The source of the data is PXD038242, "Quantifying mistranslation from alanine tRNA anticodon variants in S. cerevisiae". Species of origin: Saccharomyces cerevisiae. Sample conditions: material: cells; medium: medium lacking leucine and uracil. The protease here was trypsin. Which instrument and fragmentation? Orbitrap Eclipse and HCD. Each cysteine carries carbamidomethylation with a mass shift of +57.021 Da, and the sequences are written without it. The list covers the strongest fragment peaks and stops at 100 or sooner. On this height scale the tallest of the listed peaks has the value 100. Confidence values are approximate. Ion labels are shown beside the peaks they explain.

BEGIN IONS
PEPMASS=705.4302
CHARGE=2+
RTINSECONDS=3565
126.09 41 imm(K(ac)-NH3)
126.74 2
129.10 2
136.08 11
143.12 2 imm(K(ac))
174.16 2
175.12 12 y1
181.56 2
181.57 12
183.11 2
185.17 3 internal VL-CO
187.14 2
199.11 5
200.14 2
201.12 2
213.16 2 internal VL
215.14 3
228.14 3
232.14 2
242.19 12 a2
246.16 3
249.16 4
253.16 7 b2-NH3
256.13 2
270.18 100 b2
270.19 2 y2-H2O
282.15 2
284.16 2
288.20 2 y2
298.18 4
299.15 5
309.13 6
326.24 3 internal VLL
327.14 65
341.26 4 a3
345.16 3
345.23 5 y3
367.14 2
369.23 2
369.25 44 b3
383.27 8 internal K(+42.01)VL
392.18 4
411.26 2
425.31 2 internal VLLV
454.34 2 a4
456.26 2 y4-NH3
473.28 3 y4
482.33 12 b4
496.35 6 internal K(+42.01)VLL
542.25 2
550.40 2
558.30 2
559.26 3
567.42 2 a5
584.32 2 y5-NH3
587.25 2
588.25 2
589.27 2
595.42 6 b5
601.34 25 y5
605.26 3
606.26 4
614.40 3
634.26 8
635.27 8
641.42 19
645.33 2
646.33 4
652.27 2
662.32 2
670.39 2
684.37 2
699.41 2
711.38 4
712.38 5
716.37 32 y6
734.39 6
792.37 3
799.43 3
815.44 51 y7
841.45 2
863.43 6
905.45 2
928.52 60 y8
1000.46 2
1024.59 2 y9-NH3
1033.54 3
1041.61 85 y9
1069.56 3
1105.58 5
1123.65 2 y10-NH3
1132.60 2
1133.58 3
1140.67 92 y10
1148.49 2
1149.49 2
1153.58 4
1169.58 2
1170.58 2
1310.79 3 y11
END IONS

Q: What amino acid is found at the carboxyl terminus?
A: It is arginine (R).

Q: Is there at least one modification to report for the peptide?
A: Yes, it carries acetylation on K2.

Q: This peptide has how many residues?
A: 12 residues in total.

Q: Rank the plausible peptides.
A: VK(+42.01)VLLVDQQGLR (99%)

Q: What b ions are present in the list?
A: b2, b3, b4 and b5.

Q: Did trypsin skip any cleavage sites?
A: No missed sites.